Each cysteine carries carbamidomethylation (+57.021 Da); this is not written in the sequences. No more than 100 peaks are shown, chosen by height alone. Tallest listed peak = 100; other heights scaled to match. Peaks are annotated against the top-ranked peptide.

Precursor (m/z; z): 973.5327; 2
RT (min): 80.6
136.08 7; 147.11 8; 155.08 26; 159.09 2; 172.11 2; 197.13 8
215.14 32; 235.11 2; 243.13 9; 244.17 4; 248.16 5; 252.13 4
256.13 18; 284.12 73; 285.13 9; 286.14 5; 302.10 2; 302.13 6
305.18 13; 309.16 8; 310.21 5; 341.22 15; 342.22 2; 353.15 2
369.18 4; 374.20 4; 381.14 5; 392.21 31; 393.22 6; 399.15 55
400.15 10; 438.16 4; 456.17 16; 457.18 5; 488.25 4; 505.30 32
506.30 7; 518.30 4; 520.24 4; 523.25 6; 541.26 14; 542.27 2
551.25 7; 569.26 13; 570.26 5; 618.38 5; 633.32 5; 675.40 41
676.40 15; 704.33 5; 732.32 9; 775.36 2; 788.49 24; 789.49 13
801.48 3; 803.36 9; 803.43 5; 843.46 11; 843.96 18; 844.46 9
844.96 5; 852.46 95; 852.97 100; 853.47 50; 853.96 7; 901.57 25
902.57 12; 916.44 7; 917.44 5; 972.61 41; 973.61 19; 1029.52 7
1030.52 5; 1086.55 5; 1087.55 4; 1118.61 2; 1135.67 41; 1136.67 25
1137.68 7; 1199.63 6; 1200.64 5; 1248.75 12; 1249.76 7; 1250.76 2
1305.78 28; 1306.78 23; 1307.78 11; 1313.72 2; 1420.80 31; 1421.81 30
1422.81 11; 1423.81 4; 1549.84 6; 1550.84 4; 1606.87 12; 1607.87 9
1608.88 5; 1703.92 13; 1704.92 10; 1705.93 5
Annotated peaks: 147.11 -> y1; 248.16 -> y2; 305.18 -> y3; 392.21 -> y4; 505.30 -> y5; 618.38 -> y6; 675.40 -> y7; 788.49 -> y8; 901.57 -> y9; 1135.67 -> y11; 1248.75 -> y12; 1305.78 -> y13; 1420.80 -> y14; 1549.84 -> y15; 1606.87 -> y16; 1703.92 -> y17; 852.46 -> y17^2; 243.13 -> b2; 374.20 -> y4-H2O; 843.46 -> y17-H2O^2; 215.14 -> a2; 155.08 -> PG internal; 235.11 -> YA internal; 284.12 -> PGE internal; 286.14 -> N[+0.9840]GL internal; 302.10 -> GEN[+0.9840] internal; 399.15 -> PGEN[+0.9840] internal; 456.17 -> PGEN[+0.9840]G internal; 569.26 -> PGEN[+0.9840]GL internal; 136.08 -> imm Y; 285.13 -> PGE internal isotope; 393.22 -> y4 isotope; 400.15 -> PGEN[+0.9840] internal isotope; 457.18 -> PGEN[+0.9840]G internal isotope; 506.30 -> y5 isotope; 570.26 -> PGEN[+0.9840]GL internal isotope; 676.40 -> y7 isotope; 789.49 -> y8 isotope; 843.96 -> y17-H2O^2 isotope; 844.46 -> y17-H2O^2 2nd isotope; 844.96 -> y17-H2O^2 3rd isotope; 852.97 -> y17^2 isotope; 853.47 -> y17^2 2nd isotope; 853.96 -> y17^2 3rd isotope; 902.57 -> y9 isotope; 1136.67 -> y11 isotope; 1137.68 -> y11 2nd isotope; 1249.76 -> y12 isotope; 1250.76 -> y12 2nd isotope; 1306.78 -> y13 isotope; 1307.78 -> y13 2nd isotope; 1421.81 -> y14 isotope; 1422.81 -> y14 2nd isotope; 1423.81 -> y14 3rd isotope; 1550.84 -> y15 isotope; 1607.87 -> y16 isotope; 1608.88 -> y16 2nd isotope; 1704.92 -> y17 isotope; 1705.93 -> y17 2nd isotope
Proposed sequence: ELPGEN[+0.9840]GLYALLGILSGTK (99%)
Chemical formula: C88H144N20O29; Calculated mass: 1945.0408 Da; Backbone bonds with an ion: 16 of 18; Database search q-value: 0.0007; Protein match: Uncharacterized protein (COPRO5265_1216, B5Y9S5); Residues: 307-325; Protein's organism: Coprothermobacter proteolyticus; Residues whose order the peaks leave open: E1-L2, Y9-A10

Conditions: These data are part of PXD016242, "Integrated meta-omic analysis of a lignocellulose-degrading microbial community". Experimental condition: organism: SEM1b microbial consortium (Ruminiclostridium thermocellum, Coprothermobacter proteolyticus, Methanothermobacter thermautotrophicus and others); material: cells from culture; medium: spruce cellulose medium; time: 23 h. The peptides result from digestion with trypsin. Which instrument and fragmentation? Q Exactive and HCD.